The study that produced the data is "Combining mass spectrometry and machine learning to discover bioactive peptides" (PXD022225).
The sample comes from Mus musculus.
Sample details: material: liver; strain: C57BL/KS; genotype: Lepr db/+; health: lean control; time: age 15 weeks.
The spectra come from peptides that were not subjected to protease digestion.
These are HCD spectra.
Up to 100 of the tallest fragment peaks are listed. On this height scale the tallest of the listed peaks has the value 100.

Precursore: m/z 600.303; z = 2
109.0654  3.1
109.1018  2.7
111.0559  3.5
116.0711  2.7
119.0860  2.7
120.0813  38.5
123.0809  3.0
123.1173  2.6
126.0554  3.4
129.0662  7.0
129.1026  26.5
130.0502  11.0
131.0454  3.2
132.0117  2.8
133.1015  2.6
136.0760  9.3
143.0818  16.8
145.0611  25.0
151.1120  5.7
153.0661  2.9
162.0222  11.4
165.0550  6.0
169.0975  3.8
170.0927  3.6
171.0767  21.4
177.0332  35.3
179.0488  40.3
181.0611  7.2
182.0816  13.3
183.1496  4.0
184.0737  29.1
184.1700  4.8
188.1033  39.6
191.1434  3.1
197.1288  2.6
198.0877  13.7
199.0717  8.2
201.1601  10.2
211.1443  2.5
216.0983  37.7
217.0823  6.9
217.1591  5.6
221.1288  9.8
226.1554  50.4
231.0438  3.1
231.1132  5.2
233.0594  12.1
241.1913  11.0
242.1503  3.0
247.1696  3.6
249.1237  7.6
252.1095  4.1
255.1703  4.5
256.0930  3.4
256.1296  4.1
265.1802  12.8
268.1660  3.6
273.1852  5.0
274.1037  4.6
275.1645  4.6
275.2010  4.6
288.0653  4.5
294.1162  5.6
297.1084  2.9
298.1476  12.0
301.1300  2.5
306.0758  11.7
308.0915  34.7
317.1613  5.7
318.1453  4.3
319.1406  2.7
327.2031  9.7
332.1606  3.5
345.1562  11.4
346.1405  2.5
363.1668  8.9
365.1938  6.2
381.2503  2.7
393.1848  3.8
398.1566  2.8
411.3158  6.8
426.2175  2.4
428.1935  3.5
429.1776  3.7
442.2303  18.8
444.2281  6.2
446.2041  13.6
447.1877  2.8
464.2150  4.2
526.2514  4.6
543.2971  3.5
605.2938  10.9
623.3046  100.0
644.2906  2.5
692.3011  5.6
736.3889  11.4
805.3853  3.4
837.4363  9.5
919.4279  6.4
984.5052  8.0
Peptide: NTFTIPKTDY
Confidence in the match: almost certain
Mods: none
Calculated monoisotopic mass: 1198.5870 Da
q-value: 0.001
Neutral mass: 1198.591 Da
Assigned peaks: y1 182.0816 | y2 297.1084 | y3 398.1566 | y4 526.2514 | y5 623.3046 | y6 736.3889 | y7 837.4363 | y8 984.5052 | b2 216.0983 | b3 363.1668 | b4 464.2150 | y5-18 605.2938 | b2-18 198.0877 | b2-17 199.0717 | b3-18 345.1562 | b3-17 346.1405 | b4-18 446.2041 | b4-17 447.1877 | a2 188.1033 | int(PKT) 327.2031 | int(PKTD) 442.2303 | Imm-F 120.0813 | Imm-Y 136.0760